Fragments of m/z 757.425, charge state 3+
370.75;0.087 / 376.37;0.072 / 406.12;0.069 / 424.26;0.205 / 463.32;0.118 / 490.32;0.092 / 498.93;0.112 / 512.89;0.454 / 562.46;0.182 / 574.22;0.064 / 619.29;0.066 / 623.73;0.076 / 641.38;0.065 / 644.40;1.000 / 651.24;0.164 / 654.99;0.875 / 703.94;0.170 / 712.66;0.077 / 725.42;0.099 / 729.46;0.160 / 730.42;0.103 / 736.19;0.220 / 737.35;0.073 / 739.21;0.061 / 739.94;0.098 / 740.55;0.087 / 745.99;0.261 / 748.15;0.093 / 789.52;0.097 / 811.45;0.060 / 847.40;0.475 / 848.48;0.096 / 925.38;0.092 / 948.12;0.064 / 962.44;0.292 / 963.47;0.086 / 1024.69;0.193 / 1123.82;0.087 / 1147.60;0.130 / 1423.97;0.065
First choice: [TMT6plex]-LINAVANVVNADPVC[Carbamidomethyl]N[Deamidated]K[TMT6plex]
Certainty: fairly confident, 95%
Modifications: a TMT 6/10/11-plex tag on the N-terminus, carbamidomethylation on C15, deamidation on N16 and a TMT 6/10/11-plex tag on K17; Calculated mass: 2269.2506 Da; Backbone bonds with an ion: 11 of 16; Source protein: Alpha-1,4 glucan phosphorylase (PAPYR_3115, A0ABQ8UUU0); Residues: 680-696; Neutral mass: 2269.253 Da; Order taken from the database: L1-A4, P13-V14, C15-N16
Marked peaks:
  376.37 y1
  651.24 y3
  847.40 y5
  424.26 y5^2
  962.44 y6
  1147.60 y8
  574.22 y8^2
  623.73 y9^2
  641.38 b4
  740.55 b5
  370.75 b5^2
  811.45 b6
  925.38 b7
  463.32 b7^2
  1024.69 b8
  512.89 b8^2
  1123.82 b9
  562.46 b9^2
  619.29 b10^2
  654.99 b11^2
  1423.97 b12
  712.66 b12^2
  948.12 b16^2
  848.48 y5 iso1
  963.47 y6 iso1

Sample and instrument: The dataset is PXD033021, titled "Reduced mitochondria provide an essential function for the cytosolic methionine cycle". Sampled organism(s): Paratrimastix pyriformis. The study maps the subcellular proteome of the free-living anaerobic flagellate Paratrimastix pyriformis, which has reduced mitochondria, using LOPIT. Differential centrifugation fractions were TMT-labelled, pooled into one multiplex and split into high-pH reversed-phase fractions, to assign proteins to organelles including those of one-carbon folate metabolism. The sample: material: cells; tmt channels: differential centrifugation subcellular fractions (LOPIT). Proteolysis: trypsin. Instrument used: Orbitrap Fusion. Fragmentation used: CID. Fragment tolerance: 0.5 m/z.